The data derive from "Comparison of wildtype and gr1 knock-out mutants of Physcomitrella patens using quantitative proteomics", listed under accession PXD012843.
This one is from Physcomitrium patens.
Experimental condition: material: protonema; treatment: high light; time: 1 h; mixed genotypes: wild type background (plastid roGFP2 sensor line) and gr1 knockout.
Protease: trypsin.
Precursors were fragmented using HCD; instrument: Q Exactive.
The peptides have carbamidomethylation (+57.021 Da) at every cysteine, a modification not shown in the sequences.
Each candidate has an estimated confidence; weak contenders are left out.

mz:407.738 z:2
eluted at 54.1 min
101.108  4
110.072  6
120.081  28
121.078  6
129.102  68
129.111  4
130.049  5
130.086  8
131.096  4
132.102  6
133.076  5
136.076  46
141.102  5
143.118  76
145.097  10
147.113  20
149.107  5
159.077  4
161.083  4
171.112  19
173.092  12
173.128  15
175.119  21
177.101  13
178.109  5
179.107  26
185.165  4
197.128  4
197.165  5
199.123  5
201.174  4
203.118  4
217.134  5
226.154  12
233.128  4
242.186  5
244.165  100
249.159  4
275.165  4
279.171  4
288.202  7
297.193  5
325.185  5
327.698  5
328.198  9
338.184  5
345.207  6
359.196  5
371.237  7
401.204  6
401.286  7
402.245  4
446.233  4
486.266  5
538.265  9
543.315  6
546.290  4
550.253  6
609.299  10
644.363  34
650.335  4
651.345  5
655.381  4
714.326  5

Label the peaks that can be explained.
147.113 (y1 +K); 244.165 (y2 +P); 359.196 (y3 +D); 543.315 (y5 +AL); 644.363 (y6 +T); 171.112 (b2 +AV); 129.102 (y1-H2O); 130.086 (y1-NH3); 226.154 (y2-H2O); 325.185 (b4-H2O); 143.118 (a2); 401.204 (int. TALD); 101.108 (immonium K)

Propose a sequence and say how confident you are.
AVTALDPK, probability 0.98